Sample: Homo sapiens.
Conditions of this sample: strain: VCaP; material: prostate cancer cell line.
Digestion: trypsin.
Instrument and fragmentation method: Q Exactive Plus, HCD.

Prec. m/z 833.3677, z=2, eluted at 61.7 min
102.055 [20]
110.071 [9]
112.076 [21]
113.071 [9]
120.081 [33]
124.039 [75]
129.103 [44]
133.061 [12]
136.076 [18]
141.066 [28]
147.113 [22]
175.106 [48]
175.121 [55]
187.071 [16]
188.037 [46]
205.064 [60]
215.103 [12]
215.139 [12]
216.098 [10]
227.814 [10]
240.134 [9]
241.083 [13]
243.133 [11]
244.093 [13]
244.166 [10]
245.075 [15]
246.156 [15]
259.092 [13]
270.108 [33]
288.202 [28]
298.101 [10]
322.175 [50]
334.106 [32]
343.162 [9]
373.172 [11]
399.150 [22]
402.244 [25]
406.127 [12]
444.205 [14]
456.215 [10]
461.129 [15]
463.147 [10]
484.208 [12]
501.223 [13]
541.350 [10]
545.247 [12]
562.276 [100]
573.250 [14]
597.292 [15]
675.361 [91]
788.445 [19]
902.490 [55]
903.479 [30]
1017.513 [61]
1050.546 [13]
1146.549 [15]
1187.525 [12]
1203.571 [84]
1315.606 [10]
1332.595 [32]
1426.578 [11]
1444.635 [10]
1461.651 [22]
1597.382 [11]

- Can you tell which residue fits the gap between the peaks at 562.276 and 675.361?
  The step is 113.085; leucine or isoleucine (L/I) has residue mass 113.084 and matches it.

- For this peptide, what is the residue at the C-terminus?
  R (arginine).

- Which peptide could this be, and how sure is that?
  GM[Oxidation]EEGEDNLLC[Carbamidomethyl]NLR, probability 99%

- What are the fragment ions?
  102.055 (immonium E), 141.066 (b2-CH4SO), 175.121 (y1), 187.071 (int EG), 205.064 (b2), 241.083 (int EE-H2O), 245.075 (int ED), 259.092 (int EE), 270.108 (b3-CH4SO), 288.202 (y2), 334.106 (b3), 343.162 (int DNL), 399.150 (b4-CH4SO), 402.244 (y3), 406.127 (int M[Oxidation]EE), 463.147 (b4), 545.247 (y4-NH3), 562.276 (y4), 675.361 (y5), 788.445 (y6), 902.490 (y7), 1017.513 (y8), 1146.549 (y9), 1203.571 (y10), 1315.606 (y11-NH3), 1444.635 (y12-NH3), 1461.651 (y12)

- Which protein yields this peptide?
  Integrator complex subunit 2 (INTS2, Q9H0H0), residues 978 to 991.